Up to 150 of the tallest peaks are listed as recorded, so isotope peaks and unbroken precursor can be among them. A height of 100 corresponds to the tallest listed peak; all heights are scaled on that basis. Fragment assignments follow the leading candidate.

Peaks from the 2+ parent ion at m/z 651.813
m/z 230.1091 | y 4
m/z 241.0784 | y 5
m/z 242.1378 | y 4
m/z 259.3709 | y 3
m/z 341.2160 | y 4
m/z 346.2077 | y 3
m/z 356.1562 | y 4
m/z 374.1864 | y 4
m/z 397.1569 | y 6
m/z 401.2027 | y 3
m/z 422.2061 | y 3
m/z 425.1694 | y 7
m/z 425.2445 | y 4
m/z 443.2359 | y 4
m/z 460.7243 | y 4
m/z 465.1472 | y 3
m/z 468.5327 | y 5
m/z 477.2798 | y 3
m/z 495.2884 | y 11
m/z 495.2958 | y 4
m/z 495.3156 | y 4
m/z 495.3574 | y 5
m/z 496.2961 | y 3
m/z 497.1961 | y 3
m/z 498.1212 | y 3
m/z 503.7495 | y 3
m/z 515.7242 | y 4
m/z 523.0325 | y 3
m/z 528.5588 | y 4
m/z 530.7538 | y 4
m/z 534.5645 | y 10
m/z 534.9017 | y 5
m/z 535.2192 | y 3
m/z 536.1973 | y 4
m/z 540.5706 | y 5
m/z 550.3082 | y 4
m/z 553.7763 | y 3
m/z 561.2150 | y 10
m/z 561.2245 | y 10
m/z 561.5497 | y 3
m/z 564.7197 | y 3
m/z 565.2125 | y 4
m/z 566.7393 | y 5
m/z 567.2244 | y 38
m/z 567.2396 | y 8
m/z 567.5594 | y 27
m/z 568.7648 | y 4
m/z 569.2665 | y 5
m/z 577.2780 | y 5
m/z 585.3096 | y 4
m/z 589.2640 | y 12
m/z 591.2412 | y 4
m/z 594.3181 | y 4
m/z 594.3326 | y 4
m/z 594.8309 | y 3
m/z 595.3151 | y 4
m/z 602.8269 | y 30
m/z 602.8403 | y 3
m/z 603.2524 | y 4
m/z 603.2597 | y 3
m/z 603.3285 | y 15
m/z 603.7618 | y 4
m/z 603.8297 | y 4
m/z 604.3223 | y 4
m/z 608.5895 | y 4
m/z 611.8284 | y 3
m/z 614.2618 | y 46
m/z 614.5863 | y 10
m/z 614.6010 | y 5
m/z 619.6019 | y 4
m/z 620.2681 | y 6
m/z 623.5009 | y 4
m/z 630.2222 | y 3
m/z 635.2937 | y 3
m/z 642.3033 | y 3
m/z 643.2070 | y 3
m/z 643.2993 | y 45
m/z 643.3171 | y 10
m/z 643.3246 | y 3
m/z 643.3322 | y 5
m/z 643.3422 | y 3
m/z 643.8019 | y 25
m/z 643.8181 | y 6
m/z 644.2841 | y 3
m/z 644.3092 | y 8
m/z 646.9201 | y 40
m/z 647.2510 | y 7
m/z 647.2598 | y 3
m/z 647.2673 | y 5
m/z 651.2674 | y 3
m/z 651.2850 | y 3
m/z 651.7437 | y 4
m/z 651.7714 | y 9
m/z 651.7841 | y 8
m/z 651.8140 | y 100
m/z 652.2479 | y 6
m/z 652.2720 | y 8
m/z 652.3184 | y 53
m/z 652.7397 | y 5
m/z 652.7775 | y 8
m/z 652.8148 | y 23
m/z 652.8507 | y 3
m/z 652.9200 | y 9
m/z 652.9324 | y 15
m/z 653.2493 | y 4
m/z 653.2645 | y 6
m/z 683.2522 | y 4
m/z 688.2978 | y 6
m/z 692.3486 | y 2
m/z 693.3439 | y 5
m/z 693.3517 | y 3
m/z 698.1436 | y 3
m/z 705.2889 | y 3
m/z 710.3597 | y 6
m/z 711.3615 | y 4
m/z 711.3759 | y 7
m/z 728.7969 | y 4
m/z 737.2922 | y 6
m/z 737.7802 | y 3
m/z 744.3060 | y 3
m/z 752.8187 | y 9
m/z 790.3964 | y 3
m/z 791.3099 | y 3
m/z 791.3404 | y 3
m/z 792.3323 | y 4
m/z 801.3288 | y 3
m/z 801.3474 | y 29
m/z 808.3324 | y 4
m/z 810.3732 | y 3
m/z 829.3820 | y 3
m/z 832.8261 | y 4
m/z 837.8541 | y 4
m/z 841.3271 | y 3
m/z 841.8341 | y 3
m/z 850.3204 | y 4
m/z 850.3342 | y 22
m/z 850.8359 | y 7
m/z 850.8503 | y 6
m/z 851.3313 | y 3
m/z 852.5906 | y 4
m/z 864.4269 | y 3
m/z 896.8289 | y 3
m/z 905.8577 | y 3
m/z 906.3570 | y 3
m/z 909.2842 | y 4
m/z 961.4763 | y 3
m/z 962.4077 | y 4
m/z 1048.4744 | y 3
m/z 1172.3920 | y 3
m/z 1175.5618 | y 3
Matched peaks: 341.2160 is y(3), 495.2958 is y(5), 808.3324 is b(6), 962.4077 is b(8), 644.2841 is y(6)-18, 710.3597 is b(6)-98, 791.3099 is b(6)-17, 864.4269 is b(8)-98, 961.4763 is b(9)-98, 602.8269 is precursor-98^2+, 643.2993 is precursor-17^2+, 651.8140 is precursor^2+, 652.3184 is precursor^2+ M+1, 652.8148 is precursor^2+ M+2, 711.3615 is b(6)-98 M+1
Candidate: QLDRQS[Phospho]PGPPK 90%
Calculated mass: 1301.6129 Da | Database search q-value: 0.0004 | Organism: Homo sapiens | Observed mass: 1301.611 Da

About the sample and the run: The sample comes from Homo sapiens. Enzyme: trypsin.